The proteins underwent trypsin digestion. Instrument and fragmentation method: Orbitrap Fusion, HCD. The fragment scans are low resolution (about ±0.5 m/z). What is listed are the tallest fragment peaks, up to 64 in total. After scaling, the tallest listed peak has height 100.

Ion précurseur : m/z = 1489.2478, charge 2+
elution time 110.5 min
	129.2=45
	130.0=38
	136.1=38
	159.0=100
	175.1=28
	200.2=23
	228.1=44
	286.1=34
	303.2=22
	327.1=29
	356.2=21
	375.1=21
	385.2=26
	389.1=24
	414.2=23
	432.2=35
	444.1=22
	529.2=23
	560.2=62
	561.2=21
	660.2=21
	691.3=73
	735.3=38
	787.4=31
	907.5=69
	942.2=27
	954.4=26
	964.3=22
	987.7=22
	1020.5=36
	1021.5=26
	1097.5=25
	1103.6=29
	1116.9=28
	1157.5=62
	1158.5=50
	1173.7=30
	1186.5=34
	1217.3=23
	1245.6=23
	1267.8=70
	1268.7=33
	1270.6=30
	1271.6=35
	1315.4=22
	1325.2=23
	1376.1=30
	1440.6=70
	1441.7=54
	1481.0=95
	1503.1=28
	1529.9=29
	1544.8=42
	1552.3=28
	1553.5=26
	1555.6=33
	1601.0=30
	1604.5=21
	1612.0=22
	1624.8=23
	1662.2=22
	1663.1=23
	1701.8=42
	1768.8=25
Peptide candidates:
* NLTDYGAFVDLGGVDGLLHITDMAWKR	99%
Modified residues: none
Calculated monoisotopic mass: 2976.4804 Da
Error: +0.2 ppm
Bonds covered: 16 of 26
Neutral mass: 2976.481 Da
Assigned peaks: immonium Y 136.1; immonium W 159.0; y1 175.1; a2 200.2; b2 228.1; y2 303.2; b4 444.1; y4 560.2; y4+i 561.2; y5 691.3; b7 735.3; y7 907.5; b9-17 964.3; y8 1020.5; y8+i 1021.5; y9 1157.5; y9+i 1158.5; y22(2+) 1186.5; y23(2+) 1267.8; y10 1270.6; y24(2+) 1325.2; y25(2+) 1376.1; y12 1440.6; y12+i 1441.7; y13 1555.6; y16 1768.8